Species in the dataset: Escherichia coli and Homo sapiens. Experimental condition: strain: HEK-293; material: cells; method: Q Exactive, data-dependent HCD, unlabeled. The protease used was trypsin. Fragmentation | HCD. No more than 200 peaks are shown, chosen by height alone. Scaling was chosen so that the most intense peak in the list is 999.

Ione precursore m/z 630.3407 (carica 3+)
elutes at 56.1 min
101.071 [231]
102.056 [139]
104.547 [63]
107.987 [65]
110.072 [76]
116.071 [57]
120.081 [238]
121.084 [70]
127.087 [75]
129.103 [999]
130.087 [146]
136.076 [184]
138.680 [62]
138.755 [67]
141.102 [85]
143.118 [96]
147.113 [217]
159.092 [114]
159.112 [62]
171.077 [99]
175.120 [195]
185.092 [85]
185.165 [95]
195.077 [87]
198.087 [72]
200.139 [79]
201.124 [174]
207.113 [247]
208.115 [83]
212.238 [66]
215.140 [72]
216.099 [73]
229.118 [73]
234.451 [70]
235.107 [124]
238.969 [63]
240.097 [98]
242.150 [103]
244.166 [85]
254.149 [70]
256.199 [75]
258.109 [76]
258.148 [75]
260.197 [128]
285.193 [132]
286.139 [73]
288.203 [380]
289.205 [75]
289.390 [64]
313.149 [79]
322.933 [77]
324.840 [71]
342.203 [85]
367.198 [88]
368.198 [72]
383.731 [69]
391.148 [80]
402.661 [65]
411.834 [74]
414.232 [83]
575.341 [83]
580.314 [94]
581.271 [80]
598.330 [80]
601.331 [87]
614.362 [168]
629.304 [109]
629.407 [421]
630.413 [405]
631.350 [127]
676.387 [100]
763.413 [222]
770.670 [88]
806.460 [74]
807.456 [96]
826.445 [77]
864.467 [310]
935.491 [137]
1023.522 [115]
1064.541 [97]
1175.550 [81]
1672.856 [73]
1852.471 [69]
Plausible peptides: {"[Carbamidomethyl]-VKEPSVQEATSTSDILK": "70%", "VK[Carbamidomethyl]EPSVQEATSTSDILK": "5%", "something else": "25%"}
The doubt is over which residue is modified.
Ion assignments, assuming the first: 147.113 = y1 | 260.197 = y2 | 575.341 = y5 | 676.387 = y6 | 763.413 = y7 | 864.467 = y8 | 935.491 = y9 | 1064.541 = y10 | 285.193 = b2 | 414.232 = b3 | 598.330 = b5 | 130.087 = y1-17 | 580.314 = b5-18 | 129.103 = a1 | 342.203 = int. DIL | 391.148 = int. STSD | 101.071 = Q immonium | 102.056 = E immonium